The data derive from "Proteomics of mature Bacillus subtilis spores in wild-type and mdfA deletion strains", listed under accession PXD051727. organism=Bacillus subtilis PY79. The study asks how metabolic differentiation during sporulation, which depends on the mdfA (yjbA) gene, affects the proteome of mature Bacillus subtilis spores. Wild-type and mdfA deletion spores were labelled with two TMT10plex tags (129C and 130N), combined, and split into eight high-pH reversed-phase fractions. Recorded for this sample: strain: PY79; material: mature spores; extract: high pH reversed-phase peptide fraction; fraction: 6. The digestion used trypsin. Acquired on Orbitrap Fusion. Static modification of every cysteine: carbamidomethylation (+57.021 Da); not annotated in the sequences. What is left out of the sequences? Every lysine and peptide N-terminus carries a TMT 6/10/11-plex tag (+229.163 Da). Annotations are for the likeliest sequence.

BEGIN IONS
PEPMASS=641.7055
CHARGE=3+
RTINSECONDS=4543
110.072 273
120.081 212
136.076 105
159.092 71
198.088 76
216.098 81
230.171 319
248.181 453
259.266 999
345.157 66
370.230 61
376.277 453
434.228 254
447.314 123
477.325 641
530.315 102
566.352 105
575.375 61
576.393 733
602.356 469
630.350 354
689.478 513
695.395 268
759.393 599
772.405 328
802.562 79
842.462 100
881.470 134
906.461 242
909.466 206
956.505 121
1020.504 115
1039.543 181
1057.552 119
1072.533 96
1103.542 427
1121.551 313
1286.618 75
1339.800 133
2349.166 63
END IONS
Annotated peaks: 120.081 immonium F, 198.088 internal NT-H2O, 216.098 internal NT, 230.171 tag ion, 370.230 b2-CH4SO, 376.277 y1, 434.228 b2, 477.325 y2, 566.352 b4-CH4SO, 576.393 y3, 602.356 a4, 630.350 b4, 689.478 y4, 695.395 b5-CH4SO, 759.393 b5, 802.562 y5, 842.462 b6-CH4SO, 906.461 b6, 956.505 b7-CH4SO, 1020.504 b7, 1057.552 b8-CH4SO, 1103.542 b8-H2O, 1121.551 b8
Best hit: GM(+15.99)PVEFNTLIVTK (0.99)
Molecular formula: C82[13C]8H149N17[15N]2O24S | Mass error: -0.3 ppm | Bonds covered: 10 of 12 | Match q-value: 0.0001 | From protein: Uncharacterized protein YtmB (ytmB, O34365) | Precursor neutral mass: 1922.095 Da | Order not fixed by the main ion series: G1-M2, P3-V4